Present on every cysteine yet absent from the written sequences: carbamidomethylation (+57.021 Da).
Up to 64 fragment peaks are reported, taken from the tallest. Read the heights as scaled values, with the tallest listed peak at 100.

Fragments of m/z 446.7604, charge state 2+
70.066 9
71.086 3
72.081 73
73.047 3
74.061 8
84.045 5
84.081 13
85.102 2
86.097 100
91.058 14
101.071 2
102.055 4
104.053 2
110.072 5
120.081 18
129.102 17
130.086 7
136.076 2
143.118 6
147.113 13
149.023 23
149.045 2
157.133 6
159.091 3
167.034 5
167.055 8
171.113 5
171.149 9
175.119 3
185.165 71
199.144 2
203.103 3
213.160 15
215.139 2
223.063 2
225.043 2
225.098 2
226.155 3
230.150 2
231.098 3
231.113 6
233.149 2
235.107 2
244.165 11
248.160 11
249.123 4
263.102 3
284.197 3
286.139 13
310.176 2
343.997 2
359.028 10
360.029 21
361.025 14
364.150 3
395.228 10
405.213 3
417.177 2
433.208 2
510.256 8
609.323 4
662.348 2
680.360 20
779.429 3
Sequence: LVAVDFTK, 99%
Chemical formula: C42H69N9O12
Monoisotopic mass: 891.5066 Da
Mass error: -0.4 ppm
Bonds covered: 7 of 7
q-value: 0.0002
Protein: Phosphatidylinositol-binding clathrin assembly protein (si:ch211-200p22.4, A0A8C4GE33)
Position in protein: 140-147
Species: Dicentrarchus labrax
Measured neutral mass: 891.506 Da
What each peak is: 86.10 = imm. L/I, 72.08 = imm. V, 185.17 = a2, 680.36 = y6, 120.08 = imm. F, 129.10 = y1-18, 213.16 = b2, 147.11 = y1, 84.08 = imm. K-17, 286.14 = internal AVD, 248.16 = y2, 395.23 = y3, 510.26 = y4, 74.06 = imm. T, 130.09 = y1-17, 231.11 = internal FT-18, 143.12 = internal VA-28, 171.11 = internal VA, 249.12 = internal FT, 609.32 = y5, 779.43 = y7, 263.10 = internal DF, 284.20 = b3, 364.15 = internal DFT, 433.21 = internal AVDF, 235.11 = internal DF-28, 230.15 = y2-18, 662.35 = y6-18

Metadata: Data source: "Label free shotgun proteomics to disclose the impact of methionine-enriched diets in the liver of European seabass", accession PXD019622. The material is from Dicentrarchus labrax. The protease here was trypsin. What were the spectra measured on? Q Exactive.